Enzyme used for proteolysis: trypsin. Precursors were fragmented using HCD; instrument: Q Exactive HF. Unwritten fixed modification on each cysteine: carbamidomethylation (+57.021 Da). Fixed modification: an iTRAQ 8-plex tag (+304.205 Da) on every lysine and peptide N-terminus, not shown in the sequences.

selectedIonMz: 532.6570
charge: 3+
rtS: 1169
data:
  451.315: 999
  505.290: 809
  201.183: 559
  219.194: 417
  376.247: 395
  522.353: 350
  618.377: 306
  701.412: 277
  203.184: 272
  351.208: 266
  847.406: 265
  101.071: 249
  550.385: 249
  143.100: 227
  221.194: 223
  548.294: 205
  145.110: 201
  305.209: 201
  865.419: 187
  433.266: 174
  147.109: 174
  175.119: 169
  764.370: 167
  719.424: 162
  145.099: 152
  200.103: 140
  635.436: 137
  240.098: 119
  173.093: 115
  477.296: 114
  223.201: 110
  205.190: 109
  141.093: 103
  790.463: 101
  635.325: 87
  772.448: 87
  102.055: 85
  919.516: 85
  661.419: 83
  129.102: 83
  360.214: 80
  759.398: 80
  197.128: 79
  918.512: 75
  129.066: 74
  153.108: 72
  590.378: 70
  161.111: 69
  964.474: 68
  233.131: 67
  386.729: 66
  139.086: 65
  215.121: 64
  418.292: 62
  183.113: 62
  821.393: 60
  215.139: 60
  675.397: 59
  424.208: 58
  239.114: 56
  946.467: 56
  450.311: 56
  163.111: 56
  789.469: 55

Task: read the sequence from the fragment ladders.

The precursor at m/z 532.6570 with charge 3+ has a neutral mass of 1594.949 Da.

b ladder (N-terminus first), start = proton (1.007):
b1 376.247: +375.240 = A with the terminal +304.21
b2 505.290: +129.043 = E
b3 618.377: +113.087 = L/I
b4 719.424: +101.047 = T
b5 790.463: +71.039 = A
b6 918.512: +128.049 = Q
The whole peptide (MH+ - H2O) lies 659.43 above the last b ion, matching a stretch of undetermined residues

So far the sequence reads AELTAQ[gap 659.43], with masses in place of the unread parts. I and L are not distinguished.

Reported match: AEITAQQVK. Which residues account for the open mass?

QVK(+304.21) weighs 659.427, for the gap of 659.43.
The whole peptide comes to 1594.950 Da, against 1594.949 measured.

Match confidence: 99%
Fragment matches: 451.315 [y1], 505.290 [b2], 376.247 [b1], 618.377 [b3], 701.412 [b4-18], 101.071 [immonium Q], 550.385 [y2], 305.209 [whole tag], 719.424 [b4], 477.296 [a2], 790.463 [b5], 772.448 [b5-18], 102.055 [immonium E], 919.516 [b6+i], 661.419 [y3-17], 918.512 [b6], 590.378 [a3], 789.469 [y4-17]